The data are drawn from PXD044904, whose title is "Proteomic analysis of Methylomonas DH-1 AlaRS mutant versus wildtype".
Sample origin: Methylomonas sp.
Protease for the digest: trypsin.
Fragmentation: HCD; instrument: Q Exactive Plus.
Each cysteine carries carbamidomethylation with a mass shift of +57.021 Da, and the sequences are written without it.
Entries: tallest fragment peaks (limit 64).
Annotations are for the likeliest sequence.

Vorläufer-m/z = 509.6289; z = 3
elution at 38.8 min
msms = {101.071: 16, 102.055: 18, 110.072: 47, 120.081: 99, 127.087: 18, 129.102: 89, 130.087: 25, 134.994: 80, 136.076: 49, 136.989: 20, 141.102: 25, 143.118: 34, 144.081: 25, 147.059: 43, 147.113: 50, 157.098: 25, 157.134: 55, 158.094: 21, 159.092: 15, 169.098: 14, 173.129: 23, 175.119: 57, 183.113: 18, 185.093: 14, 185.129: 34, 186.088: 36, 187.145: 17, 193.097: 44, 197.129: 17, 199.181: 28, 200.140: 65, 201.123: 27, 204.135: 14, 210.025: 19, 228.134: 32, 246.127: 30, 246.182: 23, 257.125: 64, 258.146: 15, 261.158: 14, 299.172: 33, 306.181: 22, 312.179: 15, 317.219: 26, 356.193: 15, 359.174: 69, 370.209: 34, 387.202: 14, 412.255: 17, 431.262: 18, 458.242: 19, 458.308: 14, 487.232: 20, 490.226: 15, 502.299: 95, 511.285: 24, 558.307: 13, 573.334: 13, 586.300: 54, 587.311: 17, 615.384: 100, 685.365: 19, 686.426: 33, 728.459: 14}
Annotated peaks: 147.113 = y1 +K; 246.182 = y2 +V; 317.219 = y3 +A; 431.262 = y4 +N; 502.299 = y5 +A; 615.384 = y6 +L; 228.134 = b2 +[+43.0058]-AL; 359.174 = b3 +M; 458.242 = b4 +V; 586.300 = b6 +AG; 685.365 = b7 +V; 129.102 = y1-18; 130.087 = y1-17; 200.140 = a2; 558.307 = a6; 257.125 = ANA internal; 299.172 = LAN internal; 356.193 = ANAV internal; 370.209 = LANA internal; 412.255 = NILA internal
Possible peptides:
#1 [+43.0058]-ALMVAGVNILANAVK: 0.90
Molecular formula: C67H119N19O19S; Calculated monoisotopic mass: 1525.8650 Da; Explained intensity: 41%; Order taken from the database: A1-L2, A5-G6, N8-I9